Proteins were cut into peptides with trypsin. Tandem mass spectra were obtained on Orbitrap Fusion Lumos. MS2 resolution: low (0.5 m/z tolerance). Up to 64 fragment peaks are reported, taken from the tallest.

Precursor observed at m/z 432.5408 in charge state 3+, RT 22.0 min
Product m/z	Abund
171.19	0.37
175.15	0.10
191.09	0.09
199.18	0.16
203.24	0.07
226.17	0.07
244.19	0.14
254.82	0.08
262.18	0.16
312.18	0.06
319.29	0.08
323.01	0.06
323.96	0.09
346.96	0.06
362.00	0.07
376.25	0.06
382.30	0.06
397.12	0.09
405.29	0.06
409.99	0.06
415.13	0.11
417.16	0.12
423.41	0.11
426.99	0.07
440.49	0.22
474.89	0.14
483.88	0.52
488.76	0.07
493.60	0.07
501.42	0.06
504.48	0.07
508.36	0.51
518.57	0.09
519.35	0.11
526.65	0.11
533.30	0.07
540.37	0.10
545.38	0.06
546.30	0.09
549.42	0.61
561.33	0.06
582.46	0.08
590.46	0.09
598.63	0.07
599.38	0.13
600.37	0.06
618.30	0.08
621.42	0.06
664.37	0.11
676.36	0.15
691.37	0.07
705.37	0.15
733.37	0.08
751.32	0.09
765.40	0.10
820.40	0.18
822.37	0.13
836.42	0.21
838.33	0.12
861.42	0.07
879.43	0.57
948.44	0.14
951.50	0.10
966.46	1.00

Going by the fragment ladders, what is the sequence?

A precursor at m/z 432.5408 with charge 3+ means a neutral mass of 1294.601 Da.

y series, reading in from the C-terminus, initial value water plus a proton (19.018):
y2 262.18: +243.16 = a gap (could be D + K/Q, or E + N, or G + W, or R + S, in either order)
y4 533.30: +271.12 = a gap (could be D + R, in either order)
y5 664.37: +131.07 = M
y6 765.40: +101.03 = T
y7 822.37: +56.97 = G
y8 879.43: +57.06 = G
y9 966.46: +87.03 = S
End of the y ladder to MH+: 329.15 = a stretch of undetermined residues

b ladder, read from the N-terminal end, beginning with a proton (1.007):
b2 199.18: +198.17 = a gap (could be P + T, or V + V, in either order)
b4 417.16: +217.98 = a gap (could be A + F, or A + M(+15.99), or M + S, in either order)

Joining the ladders at b 199.18 and y 966.46: 130.98 = M

Result: [198.17]MSGGTM[271.12][243.16], incomplete where a mass is shown.

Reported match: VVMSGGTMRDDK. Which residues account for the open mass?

198.17: VV, 198.137 by calculation
271.12: RD, 271.128 by calculation
243.16: DK, 243.122 by calculation
Calculated mass 1294.601 Da; observed 1294.601 Da.

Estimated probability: 99%
Interpreted peaks: 171.19 a2; 199.18 b2; 244.19 y2-18; 262.18 y2; 312.18 b3-18; 382.30 b8^2; 417.16 b4; 440.49 y8^2; 474.89 y9-18^2; 483.88 y9^2; 533.30 y4; 540.37 y10-18^2; 549.42 y10^2; 664.37 y5; 765.40 y6; 822.37 y7; 861.42 y8-18; 879.43 y8; 948.44 y9-18; 966.46 y9